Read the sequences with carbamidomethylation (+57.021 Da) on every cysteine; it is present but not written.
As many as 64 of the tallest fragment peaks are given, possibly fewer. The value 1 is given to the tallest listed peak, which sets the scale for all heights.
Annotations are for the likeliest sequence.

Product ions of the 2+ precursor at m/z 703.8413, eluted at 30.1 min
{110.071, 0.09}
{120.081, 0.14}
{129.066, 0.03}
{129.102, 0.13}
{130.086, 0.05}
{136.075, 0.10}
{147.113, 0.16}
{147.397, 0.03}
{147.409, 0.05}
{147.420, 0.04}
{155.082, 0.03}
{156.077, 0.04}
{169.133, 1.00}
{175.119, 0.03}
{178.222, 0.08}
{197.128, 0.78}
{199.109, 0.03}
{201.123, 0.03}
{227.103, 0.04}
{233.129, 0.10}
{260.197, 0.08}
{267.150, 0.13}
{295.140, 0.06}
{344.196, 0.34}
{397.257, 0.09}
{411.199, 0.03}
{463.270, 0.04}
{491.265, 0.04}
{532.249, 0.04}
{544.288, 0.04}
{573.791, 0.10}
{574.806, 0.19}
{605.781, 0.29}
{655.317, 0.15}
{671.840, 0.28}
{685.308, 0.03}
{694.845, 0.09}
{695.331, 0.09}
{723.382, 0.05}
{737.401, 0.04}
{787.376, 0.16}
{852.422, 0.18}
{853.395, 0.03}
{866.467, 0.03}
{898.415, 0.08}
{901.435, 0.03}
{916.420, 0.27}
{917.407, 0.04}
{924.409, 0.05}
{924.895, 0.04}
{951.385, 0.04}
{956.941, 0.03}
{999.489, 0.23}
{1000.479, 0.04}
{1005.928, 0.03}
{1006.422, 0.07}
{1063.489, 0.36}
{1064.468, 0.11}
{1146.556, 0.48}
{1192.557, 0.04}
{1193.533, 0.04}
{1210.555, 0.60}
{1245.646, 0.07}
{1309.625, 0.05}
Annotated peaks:
a2	169.133
b2	197.128
y9	1210.555
y9-CH4SO	1146.556
y8	1063.489
b3	344.196
y9^2	605.781
parent-CH4SO^2	671.840
y7	916.420
y8-CH4SO	999.489
y7-CH4SO	852.422
y1	147.113
y6	787.376
y10^2	655.317
imm F	120.081
y1-H2O	129.102
int. FF-CO	267.150
y9-CH4SO^2	573.791
y3	397.257
parent-NH3^2	695.331
imm H	110.071
y2	260.197
y7-H2O	898.415
int. FF	295.140
y6-CH4SO	723.382
y1-NH3	130.086
y10	1309.625
b4	491.265
y4	544.288
y8^2	532.249
y8-CH4SO+i	1000.479
a4	463.270
y9-NH3	1193.533
Likeliest peptide: PVFFENEM(ox)HLK
ID confidence: 0.99
Precursor mass error: -1.4 ppm
Bonds covered: 9 of 10
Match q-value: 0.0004
Neutral mass: 1405.668 Da
Residues the ladder does not order: N6-E7

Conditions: Sample conditions: run type: standard; material: synthetic tryptic peptide pool. MS2 spectra: HCD, acquired on Orbitrap Fusion ETD. Material: synthetic peptides.